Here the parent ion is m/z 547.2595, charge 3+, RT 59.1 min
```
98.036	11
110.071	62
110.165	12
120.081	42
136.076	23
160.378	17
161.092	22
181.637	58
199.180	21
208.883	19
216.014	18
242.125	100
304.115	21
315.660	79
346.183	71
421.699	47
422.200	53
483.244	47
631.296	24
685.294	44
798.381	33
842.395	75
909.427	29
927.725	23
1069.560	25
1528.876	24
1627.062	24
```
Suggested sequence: TSDMHILPDFHGNR
Probability correct: 0.90
Next best: n/a
Modified residues: none
Calculated mass: 1638.7573 Da
Error: -0.4 ppm
Backbone bonds with an ion: 6 of 13
Measured neutral mass: 1638.757 Da
Explained peaks:
242.125,y4++
315.660,y5++
842.395,y7+
346.183,y3+
110.071,H immonium
483.244,y4+
421.699,y7++
685.294,b6+
120.081,F immonium
798.381,b7+
161.092,a2+
304.115,b3+

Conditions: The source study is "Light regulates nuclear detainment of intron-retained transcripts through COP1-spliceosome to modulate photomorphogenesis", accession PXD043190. This sample is of Arabidopsis thaliana origin. The sample: genotype: DCS1 overexpression (YFP tag); treatment: immunoprecipitation bait DCS1 (YFP tag). The digest was prepared with trypsin. Acquisition details: instrument Orbitrap Fusion, fragmentation HCD.